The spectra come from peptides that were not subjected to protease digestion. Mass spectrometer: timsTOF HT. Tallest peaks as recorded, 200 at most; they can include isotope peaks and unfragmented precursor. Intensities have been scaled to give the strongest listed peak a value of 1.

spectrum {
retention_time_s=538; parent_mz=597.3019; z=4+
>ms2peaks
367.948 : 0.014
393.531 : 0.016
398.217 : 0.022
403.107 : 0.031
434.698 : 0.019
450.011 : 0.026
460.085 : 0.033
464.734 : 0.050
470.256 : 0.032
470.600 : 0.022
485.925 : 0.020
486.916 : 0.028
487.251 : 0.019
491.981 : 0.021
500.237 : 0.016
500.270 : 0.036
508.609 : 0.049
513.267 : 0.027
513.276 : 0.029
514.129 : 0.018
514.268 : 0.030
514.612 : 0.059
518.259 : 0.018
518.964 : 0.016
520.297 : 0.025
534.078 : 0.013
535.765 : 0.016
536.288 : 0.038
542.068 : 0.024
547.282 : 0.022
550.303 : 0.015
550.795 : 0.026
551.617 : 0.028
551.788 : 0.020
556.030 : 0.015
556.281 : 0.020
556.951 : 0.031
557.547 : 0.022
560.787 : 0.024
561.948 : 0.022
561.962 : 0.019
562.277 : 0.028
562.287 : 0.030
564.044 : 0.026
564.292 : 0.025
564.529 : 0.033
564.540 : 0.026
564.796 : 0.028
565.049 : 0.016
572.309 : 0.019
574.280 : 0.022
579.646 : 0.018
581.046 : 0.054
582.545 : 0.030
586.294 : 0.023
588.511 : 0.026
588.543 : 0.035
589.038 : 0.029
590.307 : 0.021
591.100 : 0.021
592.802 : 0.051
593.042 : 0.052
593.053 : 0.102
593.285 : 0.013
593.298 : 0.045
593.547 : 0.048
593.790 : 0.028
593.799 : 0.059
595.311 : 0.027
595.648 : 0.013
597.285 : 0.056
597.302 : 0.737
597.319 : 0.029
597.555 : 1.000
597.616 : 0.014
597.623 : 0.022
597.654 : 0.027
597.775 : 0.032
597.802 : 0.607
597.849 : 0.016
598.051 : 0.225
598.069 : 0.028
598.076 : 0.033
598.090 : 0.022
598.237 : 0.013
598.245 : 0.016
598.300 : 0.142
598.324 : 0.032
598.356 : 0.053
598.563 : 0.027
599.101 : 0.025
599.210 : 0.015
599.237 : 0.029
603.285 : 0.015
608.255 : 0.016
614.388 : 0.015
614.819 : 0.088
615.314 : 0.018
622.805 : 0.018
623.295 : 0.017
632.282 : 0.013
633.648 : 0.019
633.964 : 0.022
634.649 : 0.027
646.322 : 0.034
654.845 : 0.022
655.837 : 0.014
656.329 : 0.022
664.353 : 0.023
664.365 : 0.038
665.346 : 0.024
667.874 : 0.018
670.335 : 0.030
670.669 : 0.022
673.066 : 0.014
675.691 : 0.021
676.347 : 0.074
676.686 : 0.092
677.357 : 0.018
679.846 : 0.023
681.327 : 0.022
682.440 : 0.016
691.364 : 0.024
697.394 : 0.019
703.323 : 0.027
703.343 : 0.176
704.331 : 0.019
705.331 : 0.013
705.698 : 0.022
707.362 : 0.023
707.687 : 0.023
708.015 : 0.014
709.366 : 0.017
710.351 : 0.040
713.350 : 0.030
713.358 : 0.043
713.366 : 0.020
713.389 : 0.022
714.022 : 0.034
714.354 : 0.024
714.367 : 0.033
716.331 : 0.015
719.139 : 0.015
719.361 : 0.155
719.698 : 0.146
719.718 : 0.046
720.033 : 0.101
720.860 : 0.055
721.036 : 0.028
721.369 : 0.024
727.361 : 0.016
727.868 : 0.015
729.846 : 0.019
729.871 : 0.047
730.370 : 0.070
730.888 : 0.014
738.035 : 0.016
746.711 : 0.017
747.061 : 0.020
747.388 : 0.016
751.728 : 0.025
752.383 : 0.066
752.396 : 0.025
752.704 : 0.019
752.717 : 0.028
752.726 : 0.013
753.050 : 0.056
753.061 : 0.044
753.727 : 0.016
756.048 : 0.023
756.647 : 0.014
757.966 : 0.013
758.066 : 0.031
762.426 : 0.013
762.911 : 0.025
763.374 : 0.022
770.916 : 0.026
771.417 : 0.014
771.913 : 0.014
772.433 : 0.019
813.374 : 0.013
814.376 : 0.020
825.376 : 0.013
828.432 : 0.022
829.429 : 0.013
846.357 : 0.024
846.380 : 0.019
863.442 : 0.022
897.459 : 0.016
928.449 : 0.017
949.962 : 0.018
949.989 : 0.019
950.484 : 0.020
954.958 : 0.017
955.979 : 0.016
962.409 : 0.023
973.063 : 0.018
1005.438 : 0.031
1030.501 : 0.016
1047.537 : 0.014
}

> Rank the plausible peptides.
1) MVEKDQDGGRKLTPQGQRDLD	99%

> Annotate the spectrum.
mz,ion
597.555,p++++ isotope
597.302,p++++
703.343,y6
719.361,y19+++
719.698,y19+++ isotope
593.053,p-H2O++++ isotope
720.033,y19+++ 2nd isotope
676.686,y18+++ isotope
676.347,y18+++
730.370,b13++ isotope
752.383,y20+++
753.050,y20+++ 2nd isotope
720.860,b13-H2O++
593.042,p-NH3++++
592.802,p-H2O++++
464.734,y8++
593.547,p-H2O++++ 3rd isotope
729.871,b13++
593.298,p-H2O++++ 2nd isotope
646.322,y5
714.022,b19+++
562.287,b15+++ isotope
670.335,b12-H2O++
514.268,y14+++
513.276,internal QRDL
486.916,b13+++
752.717,y20+++ isotope
564.796,y20++++ isotope
562.277,b15+++ isotope
595.311,y16+++
770.916,y14++
564.540,y20++++
751.728,b20+++
714.354,b19+++ isotope
846.357,b7
561.948,b15+++
828.432,y15++
675.691,b18+++
814.376,y7-NH3
487.251,b13+++ isotope
633.648,y17+++
622.805,b11++
949.962,y17++
518.259,y4
928.449,y8
565.049,y20++++ 2nd isotope
500.237,y4-H2O
603.285,b5
771.913,y14++ 2nd isotope
771.417,y14++ isotope
813.374,y7-H2O
595.648,y16+++ isotope